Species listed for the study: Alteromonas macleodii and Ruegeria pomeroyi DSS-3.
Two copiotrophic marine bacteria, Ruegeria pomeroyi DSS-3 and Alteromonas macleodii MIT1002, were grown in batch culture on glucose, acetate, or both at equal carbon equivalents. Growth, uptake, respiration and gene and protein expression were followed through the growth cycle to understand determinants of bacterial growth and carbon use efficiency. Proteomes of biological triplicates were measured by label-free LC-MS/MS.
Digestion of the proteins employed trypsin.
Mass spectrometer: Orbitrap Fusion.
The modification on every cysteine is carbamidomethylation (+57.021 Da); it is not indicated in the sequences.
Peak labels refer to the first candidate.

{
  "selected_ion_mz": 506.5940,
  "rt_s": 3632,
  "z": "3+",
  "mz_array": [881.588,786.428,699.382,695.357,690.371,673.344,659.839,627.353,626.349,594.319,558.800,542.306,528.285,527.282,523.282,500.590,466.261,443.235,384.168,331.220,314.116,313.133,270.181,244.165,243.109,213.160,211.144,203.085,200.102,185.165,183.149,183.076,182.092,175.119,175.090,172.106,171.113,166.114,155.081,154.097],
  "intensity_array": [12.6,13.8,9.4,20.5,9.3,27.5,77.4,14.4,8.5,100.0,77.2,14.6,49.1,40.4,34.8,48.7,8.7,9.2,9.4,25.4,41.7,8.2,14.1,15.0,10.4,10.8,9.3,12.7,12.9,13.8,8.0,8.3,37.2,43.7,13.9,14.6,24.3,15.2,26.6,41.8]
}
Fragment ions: y2^2 (166.114); a2 (172.106); int(AM-CO) (175.090); y1 (175.119); b2-H2O (182.092); b2-NH3 (183.076); b2 (200.102); int(AM) (203.085); int(NQ) (243.109); b3-H2O (313.133); b3-NH3 (314.116); y2 (331.220); b4-H2O (384.168); y3-NH3 (443.235); y7^2 (466.261); prec-H2O^3 (500.590); y8^2 (523.282); y4-NH3 (542.306); y9^2 (558.800); y10^2 (594.319); y11^2 (659.839); y5-NH3 (673.344); y5 (690.371); y12^2 (695.357); y6-NH3 (786.428)
ID: QAMAANQLMVERR
Probability correct: 99%
Mods: none
Molecular formula: C61H108N22O19S2
Calculated monoisotopic mass: 1516.7603 Da
Share of listed intensity explained: 70%
Backbone bonds with an ion: 9 of 12
Protein: Crotonyl-CoA reductase (ccrA, Q5LXF6)
Organism: Ruegeria pomeroyi
Observed mass: 1516.760 Da
Order not fixed by the main ion series: Q7-L8, M9-E11